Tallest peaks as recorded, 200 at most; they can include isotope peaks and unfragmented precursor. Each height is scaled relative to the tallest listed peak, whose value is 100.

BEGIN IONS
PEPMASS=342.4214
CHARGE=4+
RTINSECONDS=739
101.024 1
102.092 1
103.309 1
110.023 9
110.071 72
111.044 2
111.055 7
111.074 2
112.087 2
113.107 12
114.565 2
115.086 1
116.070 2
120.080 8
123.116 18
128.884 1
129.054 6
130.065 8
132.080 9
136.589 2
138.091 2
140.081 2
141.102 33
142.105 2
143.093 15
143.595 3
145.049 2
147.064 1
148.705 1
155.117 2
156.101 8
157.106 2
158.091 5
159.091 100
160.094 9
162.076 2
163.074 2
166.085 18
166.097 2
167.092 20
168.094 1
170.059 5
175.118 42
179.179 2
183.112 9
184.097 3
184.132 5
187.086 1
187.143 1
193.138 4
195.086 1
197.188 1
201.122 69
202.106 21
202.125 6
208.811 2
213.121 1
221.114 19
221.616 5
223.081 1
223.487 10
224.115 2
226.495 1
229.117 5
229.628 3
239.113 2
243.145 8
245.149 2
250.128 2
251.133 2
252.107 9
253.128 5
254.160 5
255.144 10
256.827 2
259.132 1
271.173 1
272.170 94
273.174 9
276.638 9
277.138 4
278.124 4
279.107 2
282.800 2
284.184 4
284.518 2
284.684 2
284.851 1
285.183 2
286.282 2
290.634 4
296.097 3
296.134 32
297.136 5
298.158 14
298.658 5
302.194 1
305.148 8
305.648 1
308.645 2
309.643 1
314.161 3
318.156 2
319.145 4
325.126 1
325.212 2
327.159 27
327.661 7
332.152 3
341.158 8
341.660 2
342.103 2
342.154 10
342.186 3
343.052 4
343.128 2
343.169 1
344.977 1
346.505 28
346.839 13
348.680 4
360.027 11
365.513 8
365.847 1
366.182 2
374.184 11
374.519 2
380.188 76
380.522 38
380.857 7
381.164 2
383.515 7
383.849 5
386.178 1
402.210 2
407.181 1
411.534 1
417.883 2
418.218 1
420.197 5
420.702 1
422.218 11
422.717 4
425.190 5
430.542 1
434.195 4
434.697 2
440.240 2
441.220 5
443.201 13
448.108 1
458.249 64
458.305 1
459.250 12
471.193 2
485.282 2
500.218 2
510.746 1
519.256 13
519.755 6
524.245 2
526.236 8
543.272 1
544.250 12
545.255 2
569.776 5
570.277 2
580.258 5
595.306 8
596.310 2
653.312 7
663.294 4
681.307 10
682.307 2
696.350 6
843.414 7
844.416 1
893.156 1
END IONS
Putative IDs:
1. DLTH[Carbamidomethyl]FTHWPR: 90%
Mods: carbamidomethylation on H4 | Molecular formula: C63H87N19O16 | Theoretical neutral mass: 1365.6578 Da | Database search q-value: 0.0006 | Protein: Large ribosomal subunit protein eL8 (rpl7a, Q54ZD1) | Position in protein: 65-74 | Species: Dictyostelium discoideum | Neutral mass: 1365.656 Da | Order not fixed by the main ion series: none
Fragment matches:
- y1, 175.12
- y2, 272.17
- y2(2+), 136.59
- y3, 458.25
- y3(2+), 229.63
- y4, 595.31
- y4(2+), 298.16
- y5, 696.35
- y5(2+), 348.68
- y6, 843.41
- y6(2+), 422.22
- y7(2+), 519.26
- y7(3+), 346.51
- y8(2+), 569.78
- y8(3+), 380.19
- y9(3+), 417.88
- b2, 229.12
- b4, 524.25
- y1-18, 157.11
- y1-17, 158.09
- y2-18, 254.16
- y2-17, 255.14
- y3-18, 440.24
- y3-17, 441.22
- y3-17(2+), 221.11
- y7-17(2+), 510.75
- b5-18(2+), 327.16
- a2, 201.12
- TH internal, 239.11
- TH[Carbamidomethyl]-18 internal, 278.12
- TH[Carbamidomethyl] internal, 296.13
- H[Carbamidomethyl]F-28 internal, 314.16
- H[Carbamidomethyl]F internal, 342.15
- FTH internal, 386.18
- THW-18 internal, 407.18
- THW internal, 425.19
- TH[Carbamidomethyl]F internal, 443.20
- TH[Carbamidomethyl]FT internal, 544.25
- H[Carbamidomethyl]FTH internal, 580.26
- immonium H, 110.07
- immonium R-17, 112.09
- immonium F, 120.08
- immonium W, 159.09
- immonium H 13C, 111.07
- immonium W 13C, 160.09
- a2 13C, 202.13
- y3-17(2+) 13C, 221.62
- y2 13C, 273.17
- TH[Carbamidomethyl] internal 13C, 297.14
- y4(2+) 13C, 298.66
- b5-18(2+) 13C, 327.66
- y7(3+) 13C, 346.84
- y8(3+) 13C, 380.52
- y8(3+) 13C2, 380.86
- y9(3+) 13C, 418.22
- y6(2+) 13C, 422.72
- y3 13C, 459.25
- y7(2+) 13C, 519.76
- TH[Carbamidomethyl]FT internal 13C, 545.26
- y8(2+) 13C, 570.28
- y4 13C, 596.31
- y6 13C, 844.42

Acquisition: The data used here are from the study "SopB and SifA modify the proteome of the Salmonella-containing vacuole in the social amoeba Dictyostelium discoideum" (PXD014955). Species listed for the study: Dictyostelium discoideum and Salmonella enterica subsp. enterica serovar Typhimurium str. 14028S. Vacuole-enriched fractions run on NuPAGE 4-12% gel, each lane cut into 10 slices, reduced, alkylated, in-gel trypsin digestion, C18 desalting; nano-LC (EASY-nLC 1000, 15 cm C18, 30 min gradient) on Q Exactive Plus, DDA top-10 HCD. Recorded for this sample: fraction: gel slice 7. Digestion was done with trypsin. Acquired with HCD fragmentation.